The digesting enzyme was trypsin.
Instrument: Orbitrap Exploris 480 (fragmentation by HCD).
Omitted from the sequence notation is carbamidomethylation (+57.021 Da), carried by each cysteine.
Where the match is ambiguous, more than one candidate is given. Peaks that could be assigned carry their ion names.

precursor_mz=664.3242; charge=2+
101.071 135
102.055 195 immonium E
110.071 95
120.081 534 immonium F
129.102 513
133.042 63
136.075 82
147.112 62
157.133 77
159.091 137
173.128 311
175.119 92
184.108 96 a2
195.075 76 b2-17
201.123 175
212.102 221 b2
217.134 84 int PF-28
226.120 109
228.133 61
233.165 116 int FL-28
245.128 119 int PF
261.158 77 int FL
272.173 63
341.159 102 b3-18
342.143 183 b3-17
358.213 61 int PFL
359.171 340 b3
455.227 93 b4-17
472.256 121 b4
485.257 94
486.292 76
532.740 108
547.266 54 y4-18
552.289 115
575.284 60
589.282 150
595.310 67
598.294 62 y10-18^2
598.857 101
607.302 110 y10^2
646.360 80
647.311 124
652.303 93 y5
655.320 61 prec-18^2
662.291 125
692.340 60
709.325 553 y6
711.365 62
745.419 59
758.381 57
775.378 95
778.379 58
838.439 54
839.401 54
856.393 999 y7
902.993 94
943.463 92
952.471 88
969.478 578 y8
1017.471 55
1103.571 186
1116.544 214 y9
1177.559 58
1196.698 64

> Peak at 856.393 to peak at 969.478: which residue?
With a residue mass of 113.084, leucine or isoleucine (L/I) matches the gap of 113.085.

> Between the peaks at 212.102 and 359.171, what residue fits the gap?
The match is phenylalanine (F): gap 147.069, residue mass 147.068.

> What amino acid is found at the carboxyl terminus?
E, glutamate.

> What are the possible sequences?
NPFLFGSNRFE
Posterior probability: 0.99

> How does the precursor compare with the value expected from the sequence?
The error is -1.4 ppm, given a calculated m/z of 664.3251.

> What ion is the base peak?
Peak m/z 856.393 -> y7: the last 7 residues (FGSNRFE), charge 1+.

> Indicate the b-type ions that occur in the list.
b2, b3 and b4.

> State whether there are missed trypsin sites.
1, on the C-terminal side of R9.